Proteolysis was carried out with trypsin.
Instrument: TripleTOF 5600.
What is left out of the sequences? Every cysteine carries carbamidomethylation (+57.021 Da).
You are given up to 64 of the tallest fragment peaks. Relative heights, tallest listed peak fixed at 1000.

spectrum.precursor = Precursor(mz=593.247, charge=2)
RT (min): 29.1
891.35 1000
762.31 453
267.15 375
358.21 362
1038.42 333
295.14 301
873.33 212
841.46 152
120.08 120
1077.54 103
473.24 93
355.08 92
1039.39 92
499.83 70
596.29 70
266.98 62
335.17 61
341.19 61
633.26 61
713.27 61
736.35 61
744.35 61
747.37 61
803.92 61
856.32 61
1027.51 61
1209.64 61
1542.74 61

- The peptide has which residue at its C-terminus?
  Lysine, i.e. K.

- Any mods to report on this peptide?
  No modifications to list.

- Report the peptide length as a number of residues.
  A total of 9 residues.

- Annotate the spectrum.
  358.21 is y3, 473.24 is y4, 633.26 is y5, 762.31 is y6, 891.35 is y7, 1038.42 is y8, 295.14 is b2, 713.27 is b5, 1039.39 is b8, 873.33 is y7-H2O, 267.15 is a2

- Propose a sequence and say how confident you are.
  FFEECDPNK - 99%

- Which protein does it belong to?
  SPARC-like protein 1 (Sparcl1, P70663), residues 616 to 624.

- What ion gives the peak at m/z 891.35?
  m/z 891.35 is labelled y7, which refers to the last 7 residues (EECDPNK), charge 1+.

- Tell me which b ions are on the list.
  b2, b5 and b8.

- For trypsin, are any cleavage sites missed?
  There are none.